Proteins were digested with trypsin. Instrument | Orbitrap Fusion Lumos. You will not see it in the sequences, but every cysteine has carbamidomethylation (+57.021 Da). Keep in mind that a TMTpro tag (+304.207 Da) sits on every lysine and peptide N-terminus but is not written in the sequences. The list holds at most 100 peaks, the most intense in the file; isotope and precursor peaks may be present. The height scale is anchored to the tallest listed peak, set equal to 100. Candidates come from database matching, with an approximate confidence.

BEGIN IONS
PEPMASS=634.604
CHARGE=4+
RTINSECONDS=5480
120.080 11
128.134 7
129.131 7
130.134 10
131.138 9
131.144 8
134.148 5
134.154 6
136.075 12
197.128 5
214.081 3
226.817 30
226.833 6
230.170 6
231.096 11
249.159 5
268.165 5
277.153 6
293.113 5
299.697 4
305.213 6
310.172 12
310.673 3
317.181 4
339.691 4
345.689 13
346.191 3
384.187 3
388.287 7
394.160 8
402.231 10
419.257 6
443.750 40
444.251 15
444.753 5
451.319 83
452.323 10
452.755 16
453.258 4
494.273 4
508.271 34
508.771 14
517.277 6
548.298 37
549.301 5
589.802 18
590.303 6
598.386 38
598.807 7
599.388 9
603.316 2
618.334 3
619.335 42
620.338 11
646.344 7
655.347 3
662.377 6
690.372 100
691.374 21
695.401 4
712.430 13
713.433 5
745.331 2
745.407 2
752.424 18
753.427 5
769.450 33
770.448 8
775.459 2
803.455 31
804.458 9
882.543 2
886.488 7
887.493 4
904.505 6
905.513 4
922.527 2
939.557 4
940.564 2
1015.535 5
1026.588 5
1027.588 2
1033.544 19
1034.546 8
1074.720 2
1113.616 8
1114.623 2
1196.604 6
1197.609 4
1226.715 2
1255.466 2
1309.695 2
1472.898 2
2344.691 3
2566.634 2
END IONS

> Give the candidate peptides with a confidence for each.
* NEAALTEYLLSSGLGNFK (confidence 0.99)

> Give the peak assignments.
imm. F 120.080
reporter 128.134
reporter 129.131
reporter 130.134
reporter 131.138
reporter 131.144
reporter 134.148
reporter 134.154
imm. Y 136.075
internal-TE 231.096
internal-YL-28 249.159
internal-YL 277.153
internal-EY 293.113
y(2)(2+) 299.697
cleaved tag 305.213
internal-TEY 394.160
b(1) 419.257
y(1) 451.319
y(1) isotope 452.323
b(2) 548.298
b(2) isotope 549.301
y(2) 598.386
y(2) isotope 599.388
b(3) 619.335
b(3) isotope 620.338
a(4) 662.377
b(4) 690.372
b(4) isotope 691.374
y(3)-17 695.401
y(3) 712.430
y(3) isotope 713.433
y(4)-17 752.424
y(4)-17 isotope 753.427
y(4) 769.450
y(4) isotope 770.448
a(5) 775.459
b(5) 803.455
b(5) isotope 804.458
b(6)-18 886.488
b(6)-18 isotope 887.493
b(6) 904.505
b(6) isotope 905.513
y(6)-17 922.527
y(6) 939.557
y(6) isotope 940.564
b(7)-18 1015.535
y(7) 1026.588
y(7) isotope 1027.588
b(7) 1033.544
b(7) isotope 1034.546
y(8) 1113.616
y(8) isotope 1114.623
b(8) 1196.604
b(8) isotope 1197.609
b(9) 1309.695

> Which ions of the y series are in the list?
y1, y2, y3, y4, y6, y7 and y8.